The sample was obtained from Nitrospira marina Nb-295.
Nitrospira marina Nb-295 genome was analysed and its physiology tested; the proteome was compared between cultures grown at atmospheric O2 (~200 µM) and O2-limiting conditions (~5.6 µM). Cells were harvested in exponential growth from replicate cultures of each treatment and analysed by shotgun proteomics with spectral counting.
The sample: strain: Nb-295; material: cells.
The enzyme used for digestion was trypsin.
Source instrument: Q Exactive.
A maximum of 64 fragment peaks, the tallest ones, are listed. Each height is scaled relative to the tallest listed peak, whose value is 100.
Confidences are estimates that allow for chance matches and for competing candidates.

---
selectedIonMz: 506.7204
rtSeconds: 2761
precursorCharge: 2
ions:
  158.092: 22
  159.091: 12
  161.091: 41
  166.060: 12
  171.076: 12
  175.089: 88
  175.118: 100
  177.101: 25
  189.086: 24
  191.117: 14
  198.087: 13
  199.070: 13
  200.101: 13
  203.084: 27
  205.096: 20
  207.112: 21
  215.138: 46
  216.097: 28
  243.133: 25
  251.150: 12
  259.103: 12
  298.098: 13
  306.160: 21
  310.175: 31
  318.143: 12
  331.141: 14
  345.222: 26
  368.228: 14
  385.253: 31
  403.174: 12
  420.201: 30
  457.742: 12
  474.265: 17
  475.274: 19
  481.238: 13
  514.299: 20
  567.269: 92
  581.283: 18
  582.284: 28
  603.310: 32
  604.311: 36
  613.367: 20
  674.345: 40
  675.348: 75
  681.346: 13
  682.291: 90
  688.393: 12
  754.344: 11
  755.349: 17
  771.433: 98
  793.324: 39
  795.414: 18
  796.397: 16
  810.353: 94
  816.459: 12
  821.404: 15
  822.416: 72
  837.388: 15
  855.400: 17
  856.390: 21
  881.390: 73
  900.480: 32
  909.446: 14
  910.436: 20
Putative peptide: MAQDFNMR (very strong, 99%)
Formula: C41H65N13O13S2
Calculated mass: 1011.4266 Da
Intensity explained: 37%
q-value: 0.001
Protein: DNA gyrase subunit A (gyrA, A0A0K2G694)
Residues: 91-98
Observed mass: 1011.426 Da
Peak assignments:
175.12 → y_1
810.35 → y_6
567.27 → y_4
682.29 → y_5
175.09 → a_2
881.39 → y_7
793.32 → y_6-NH3
420.20 → y_3
203.08 → b_2
158.09 → y_1-NH3
306.16 → y_2
331.14 → b_3
403.17 → y_3-NH3